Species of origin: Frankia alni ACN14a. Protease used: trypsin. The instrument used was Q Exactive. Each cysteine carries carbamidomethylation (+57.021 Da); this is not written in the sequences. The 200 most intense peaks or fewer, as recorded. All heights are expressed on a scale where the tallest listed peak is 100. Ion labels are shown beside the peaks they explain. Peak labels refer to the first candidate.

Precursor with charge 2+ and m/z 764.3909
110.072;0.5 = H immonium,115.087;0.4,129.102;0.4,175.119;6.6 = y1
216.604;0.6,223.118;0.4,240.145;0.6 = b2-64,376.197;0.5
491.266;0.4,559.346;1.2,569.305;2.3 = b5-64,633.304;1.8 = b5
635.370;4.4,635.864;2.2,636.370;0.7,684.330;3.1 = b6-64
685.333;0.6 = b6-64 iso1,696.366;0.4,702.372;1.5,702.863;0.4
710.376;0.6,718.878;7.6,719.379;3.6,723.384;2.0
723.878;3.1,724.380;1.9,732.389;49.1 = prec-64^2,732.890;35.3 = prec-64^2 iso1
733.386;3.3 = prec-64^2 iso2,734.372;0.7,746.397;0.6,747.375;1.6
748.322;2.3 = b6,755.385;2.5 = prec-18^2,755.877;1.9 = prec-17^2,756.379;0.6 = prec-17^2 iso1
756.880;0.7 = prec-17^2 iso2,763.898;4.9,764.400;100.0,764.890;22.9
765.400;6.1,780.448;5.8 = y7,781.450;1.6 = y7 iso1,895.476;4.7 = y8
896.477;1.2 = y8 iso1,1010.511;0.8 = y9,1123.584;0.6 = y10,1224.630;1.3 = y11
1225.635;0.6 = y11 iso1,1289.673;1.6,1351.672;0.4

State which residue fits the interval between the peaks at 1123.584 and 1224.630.
It works out to 101.046, which fits threonine (T) (residue mass 101.048).

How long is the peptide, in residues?
13 residues.

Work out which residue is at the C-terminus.
Arginine (R).

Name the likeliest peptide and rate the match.
M[Oxidation]RTIDDLQVAGHR - 0.99

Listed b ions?
b5 and b6.